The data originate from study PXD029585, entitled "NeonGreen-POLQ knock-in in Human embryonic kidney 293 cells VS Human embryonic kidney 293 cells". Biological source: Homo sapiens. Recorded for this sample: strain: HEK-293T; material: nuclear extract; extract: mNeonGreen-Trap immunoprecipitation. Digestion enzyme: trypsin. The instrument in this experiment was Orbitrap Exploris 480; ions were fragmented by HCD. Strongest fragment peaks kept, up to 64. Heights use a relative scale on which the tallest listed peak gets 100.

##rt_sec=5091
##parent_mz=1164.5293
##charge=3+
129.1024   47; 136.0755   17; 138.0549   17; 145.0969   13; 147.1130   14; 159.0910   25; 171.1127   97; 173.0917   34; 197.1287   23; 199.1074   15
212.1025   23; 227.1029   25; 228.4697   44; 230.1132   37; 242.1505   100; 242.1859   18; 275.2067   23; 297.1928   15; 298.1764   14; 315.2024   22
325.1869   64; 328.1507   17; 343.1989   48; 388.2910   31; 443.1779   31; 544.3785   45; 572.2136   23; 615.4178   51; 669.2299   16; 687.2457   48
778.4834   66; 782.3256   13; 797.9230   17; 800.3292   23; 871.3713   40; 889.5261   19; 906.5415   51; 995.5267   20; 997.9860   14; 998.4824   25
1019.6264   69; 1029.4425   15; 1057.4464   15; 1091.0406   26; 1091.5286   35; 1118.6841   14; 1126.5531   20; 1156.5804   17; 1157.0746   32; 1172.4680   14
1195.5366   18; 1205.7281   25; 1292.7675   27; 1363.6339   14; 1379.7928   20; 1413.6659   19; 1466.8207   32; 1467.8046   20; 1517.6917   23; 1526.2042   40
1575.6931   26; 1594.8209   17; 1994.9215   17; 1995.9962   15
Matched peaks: y1+ +K (147.11), y2+ +K (275.21), y3+ +L (388.29), y5+ +GV (544.38), y6+ +A (615.42), y7+ +Y (778.48), y8+ +Q (906.54), y9+ +L (1019.63), y10+ +V (1118.68), y11+ +S (1205.73), y12+ +S (1292.77), y13+ +S (1379.79), y14+ +S (1466.82), b2+ +LG (171.11), b3+ +A (242.15), b4+ +T (343.20), b10+ (1029.44), y1-H2O+ (129.10), y8-NH3+ (889.53), y19-H3PO4++ (997.99), y20-H3PO4++ (1091.04), y21-H3PO4++ (1126.55), y28-H3PO4++ (1526.20), b4-H2O+ (325.19), b12-H2O+ (1195.54), a4+ (315.20), internal-AT-CO (145.10), internal-AT (173.09), internal-TP (199.11), internal-GAT-H2O (212.10), internal-PE (227.10), internal-GAT (230.11), internal-LK (242.19), internal-TPE (328.15), internal-PETD (443.18), internal-PETDED (687.25), imm. Y (136.08), imm. W (159.09), y19-H3PO4++ 13C (998.48)
Sequences that fit:
1. LGATPETDEDLAWDS[Phospho]DNDSSSSVLQYAGVLKK | 85%
2. LGATPETDEDLAWDSDNDS[Phospho]SSSVLQYAGVLKK | 5%
Modified residues: phosphorylation on S15; Precursor error: -0.1 ppm; Share of listed intensity explained: 72%; Backbone bonds with an ion: 17 of 31